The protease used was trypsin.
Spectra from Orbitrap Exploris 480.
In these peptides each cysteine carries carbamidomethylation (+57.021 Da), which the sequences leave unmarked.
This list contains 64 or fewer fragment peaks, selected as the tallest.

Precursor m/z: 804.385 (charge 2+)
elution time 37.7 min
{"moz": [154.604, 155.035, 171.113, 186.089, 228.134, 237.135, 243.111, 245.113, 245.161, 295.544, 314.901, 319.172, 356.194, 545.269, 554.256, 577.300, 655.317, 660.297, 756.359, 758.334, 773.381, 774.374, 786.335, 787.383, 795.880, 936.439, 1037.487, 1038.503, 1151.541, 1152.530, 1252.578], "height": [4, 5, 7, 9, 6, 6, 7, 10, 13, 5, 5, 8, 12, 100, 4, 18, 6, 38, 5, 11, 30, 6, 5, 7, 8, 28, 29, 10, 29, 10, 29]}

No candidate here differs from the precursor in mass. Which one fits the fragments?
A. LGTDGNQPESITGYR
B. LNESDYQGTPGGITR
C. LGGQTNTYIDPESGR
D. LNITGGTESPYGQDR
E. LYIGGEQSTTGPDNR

Option C, LGGQTNTYIDPESGR.

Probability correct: 0.99
Peak identities: 319.172 -> y3, 545.269 -> y5, 660.297 -> y6, 773.381 -> y7, 936.439 -> y8, 1037.487 -> y9, 1151.541 -> y10, 1252.578 -> y11, 171.113 -> b2, 228.134 -> b3, 356.194 -> b4, 756.359 -> y7-NH3, 554.256 -> b6-NH3, 655.317 -> b7-NH3, 795.880 -> p-NH3^2, 186.089 -> int GQ, 243.111 -> int GGQ